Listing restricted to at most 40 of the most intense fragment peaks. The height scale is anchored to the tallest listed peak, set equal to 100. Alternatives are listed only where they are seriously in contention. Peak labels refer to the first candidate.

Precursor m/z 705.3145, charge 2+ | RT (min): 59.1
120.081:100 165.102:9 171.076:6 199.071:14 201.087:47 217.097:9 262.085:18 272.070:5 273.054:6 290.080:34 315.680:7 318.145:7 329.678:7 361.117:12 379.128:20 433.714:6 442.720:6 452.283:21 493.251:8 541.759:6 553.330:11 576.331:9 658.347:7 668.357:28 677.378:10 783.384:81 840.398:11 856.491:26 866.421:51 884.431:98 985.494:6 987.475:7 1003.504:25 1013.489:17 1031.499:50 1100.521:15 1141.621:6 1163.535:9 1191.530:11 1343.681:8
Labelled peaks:
y3: 379.128
b1: 452.283
b2: 553.330
b3: 668.357
b4: 783.384
b5: 884.431
b6: 1031.499
b7: 1191.530
y2-H2O: 201.087
y3-H2O: 361.117
b5-H2O: 866.421
b6-H2O: 1013.489
a6: 1003.504
a7: 1163.535
int(C[Carbamidomethyl]E-CO): 262.085
int(C[Carbamidomethyl]E-H2O): 272.070
int(C[Carbamidomethyl]E): 290.080
immonium F: 120.081
Candidate: [TMTpro]-FTDDTFC[Carbamidomethyl]EA
Match probability: 99%
Next best: none in contention
Modified residues: a TMTpro tag on the N-terminus and carbamidomethylation on C7
Elemental formula: C55[13C]7H89N11[15N]2O22S
Calculated mass: 1408.6141 Da
Precursor error: +0.2 ppm
Bond coverage: 7 of 8
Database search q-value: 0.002
Source protein: Ras-related protein Rab-12 (Rab12, P35283)
Location: 61-69
Termini: one end was not made by the enzyme
Stretches of unproven order: E8-A9

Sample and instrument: Sample: Mus musculus. Recorded for this sample: extract: streptavidin-enriched biotinylated proteins; fraction: fraction 2. Protease used: trypsin. Peptides were fragmented with HCD.